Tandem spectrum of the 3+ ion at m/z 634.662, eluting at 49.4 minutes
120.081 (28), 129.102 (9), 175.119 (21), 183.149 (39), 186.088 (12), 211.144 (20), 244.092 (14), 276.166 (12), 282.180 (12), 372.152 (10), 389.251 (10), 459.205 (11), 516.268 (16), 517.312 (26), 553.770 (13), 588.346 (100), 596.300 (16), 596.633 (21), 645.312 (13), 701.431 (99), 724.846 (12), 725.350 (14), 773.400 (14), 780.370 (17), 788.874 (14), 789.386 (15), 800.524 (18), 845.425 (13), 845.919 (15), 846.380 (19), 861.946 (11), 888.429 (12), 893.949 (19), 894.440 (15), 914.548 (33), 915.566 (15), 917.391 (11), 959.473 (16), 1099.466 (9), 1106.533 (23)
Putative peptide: IS(fo)VM(ox)GGEQAANVLAQITR
Match probability: 25%
Runners-up: (fo)-ISVM(ox)GGEQAANVLAQITR, probability 25%
Labelled peaks (first sequence): {"y1 +R": 175.119, "y2 +T": 276.166, "y3 +I": 389.251, "y4 +Q": 517.312, "y5 +A": 588.346, "y6 +L": 701.431, "y8 +NV": 914.548, "b8": 846.380, "b9 +A": 917.391, "AN internal": 186.088, "GGE internal": 244.092, "GGEQ internal": 372.152}

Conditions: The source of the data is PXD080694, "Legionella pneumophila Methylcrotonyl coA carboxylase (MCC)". The study's record names Legionella pneumophila subsp. pneumophila and Legionella pneumophila subsp. pneumophila str. Philadelphia 1. Recorded for this sample: strain: Philadelphia 1 (ATCC 33152); extract: StrepXT affinity purification, SDS-PAGE gel band. The proteins had been digested by trypsin. The mass spectrometer was Orbitrap Exploris 240.